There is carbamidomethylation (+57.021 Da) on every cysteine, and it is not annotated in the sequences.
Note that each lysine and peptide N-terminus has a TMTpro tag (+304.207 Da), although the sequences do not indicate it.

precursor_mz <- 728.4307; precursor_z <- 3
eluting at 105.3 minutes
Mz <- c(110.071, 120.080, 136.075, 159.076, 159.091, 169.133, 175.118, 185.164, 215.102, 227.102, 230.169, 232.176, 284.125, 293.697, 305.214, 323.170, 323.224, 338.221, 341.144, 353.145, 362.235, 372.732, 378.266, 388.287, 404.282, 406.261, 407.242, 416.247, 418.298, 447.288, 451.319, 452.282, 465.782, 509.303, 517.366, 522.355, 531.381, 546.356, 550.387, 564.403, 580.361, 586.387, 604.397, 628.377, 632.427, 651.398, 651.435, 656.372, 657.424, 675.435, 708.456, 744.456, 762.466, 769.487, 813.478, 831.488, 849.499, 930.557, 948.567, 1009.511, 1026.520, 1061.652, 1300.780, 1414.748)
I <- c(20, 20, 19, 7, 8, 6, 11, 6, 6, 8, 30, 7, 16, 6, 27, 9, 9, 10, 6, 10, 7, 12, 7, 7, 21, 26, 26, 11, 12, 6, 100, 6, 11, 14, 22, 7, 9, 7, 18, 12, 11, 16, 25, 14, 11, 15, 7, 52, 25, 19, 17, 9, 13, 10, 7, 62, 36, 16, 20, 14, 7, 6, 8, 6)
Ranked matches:
- VLSASSVLVDAEGTVK 99%
PTMs: only the fixed ones
Calculated monoisotopic mass: 2182.2706 Da
Share of listed intensity explained: 47%
Backbone bonds with an ion: 12 of 15
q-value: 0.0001
Protein match: eIF-2-alpha kinase GCN2 (Eif2ak4, Q9QZ05)
Taxon: Mus musculus
Neutral mass: 2182.270 Da
Annotated peaks:
  451.319 y1
  550.387 y2
  651.435 y3
  708.456 y4
  404.282 b1
  517.366 b2
  604.397 b3
  675.435 b4
  762.466 b5
  849.499 b6
  948.567 b7
  1061.652 b8
  586.387 b3-H2O
  657.424 b4-H2O
  744.456 b5-H2O
  831.488 b6-H2O
  930.557 b7-H2O
  159.076 int(SA)
  215.102 int(VD)
  305.214 cleaved tag

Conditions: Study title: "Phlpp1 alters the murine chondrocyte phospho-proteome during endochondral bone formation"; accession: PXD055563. Organism(s): Mus musculus. Experimental condition: material: chondrocytes; extract: total protein (unenriched); fraction: 10. Proteolytic enzyme: trypsin. The measurements were made on Orbitrap Fusion Lumos.